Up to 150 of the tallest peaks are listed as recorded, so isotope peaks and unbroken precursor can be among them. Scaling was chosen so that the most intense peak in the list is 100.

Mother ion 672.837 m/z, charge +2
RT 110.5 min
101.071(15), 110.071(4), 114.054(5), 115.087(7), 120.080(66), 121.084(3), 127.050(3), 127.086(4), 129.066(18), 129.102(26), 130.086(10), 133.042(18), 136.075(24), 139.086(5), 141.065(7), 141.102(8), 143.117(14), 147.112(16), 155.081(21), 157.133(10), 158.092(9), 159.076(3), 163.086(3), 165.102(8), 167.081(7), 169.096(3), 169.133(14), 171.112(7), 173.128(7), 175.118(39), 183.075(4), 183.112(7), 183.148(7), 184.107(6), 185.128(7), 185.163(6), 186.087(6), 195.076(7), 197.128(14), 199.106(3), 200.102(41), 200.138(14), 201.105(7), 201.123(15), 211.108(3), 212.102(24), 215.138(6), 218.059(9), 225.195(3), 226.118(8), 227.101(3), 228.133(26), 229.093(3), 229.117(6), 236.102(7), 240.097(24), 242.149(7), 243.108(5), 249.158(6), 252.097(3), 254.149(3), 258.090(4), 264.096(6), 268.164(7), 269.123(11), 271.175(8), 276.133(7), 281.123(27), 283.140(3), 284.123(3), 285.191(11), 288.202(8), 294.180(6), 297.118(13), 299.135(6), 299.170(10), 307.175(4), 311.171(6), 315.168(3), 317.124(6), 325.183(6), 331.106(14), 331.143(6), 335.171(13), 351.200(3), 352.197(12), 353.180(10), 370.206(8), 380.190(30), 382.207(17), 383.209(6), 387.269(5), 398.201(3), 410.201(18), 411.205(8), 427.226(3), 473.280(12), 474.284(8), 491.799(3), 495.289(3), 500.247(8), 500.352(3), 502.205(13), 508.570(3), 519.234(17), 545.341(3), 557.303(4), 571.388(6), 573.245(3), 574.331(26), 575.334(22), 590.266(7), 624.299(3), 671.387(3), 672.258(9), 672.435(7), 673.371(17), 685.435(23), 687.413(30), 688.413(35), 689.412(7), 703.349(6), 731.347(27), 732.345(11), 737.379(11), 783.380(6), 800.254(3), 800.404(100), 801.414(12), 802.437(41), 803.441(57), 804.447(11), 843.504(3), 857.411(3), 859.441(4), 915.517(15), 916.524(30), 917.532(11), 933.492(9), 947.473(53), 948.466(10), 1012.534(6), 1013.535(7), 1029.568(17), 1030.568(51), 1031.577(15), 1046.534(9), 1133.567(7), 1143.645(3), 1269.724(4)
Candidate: (+57.02)-GPSVFPLAPC(+57.02)SR
Confidence in the match: 60%
Annotation: F immonium = 120.080, F immonium iso1 = 121.084, C(cam) immonium = 133.042, y1-NH3 = 158.092, y1 = 175.118, a2 = 184.107, b2 = 212.102, b3-H2O = 281.123, b3 = 299.135, a4 = 370.206, b4-H2O = 380.190, b4 = 398.201, y4-NH3 = 502.205, y4 = 519.234, y5-NH3 = 573.245, y5 = 590.266, b6-H2O = 624.299, y6 = 703.349, y7-NH3 = 783.380, y7 = 800.404, y7 iso1 = 801.414, y8 = 947.473, y9 = 1046.534, y10 = 1133.567

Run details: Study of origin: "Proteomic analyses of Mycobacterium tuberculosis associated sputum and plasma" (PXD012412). The study's record names Mycobacterium tuberculosis and Homo sapiens. Conditions of this sample: extract: FASP tryptic digest. The protein sample was treated with trypsin for digestion. Which instrument and fragmentation? Q Exactive and HCD.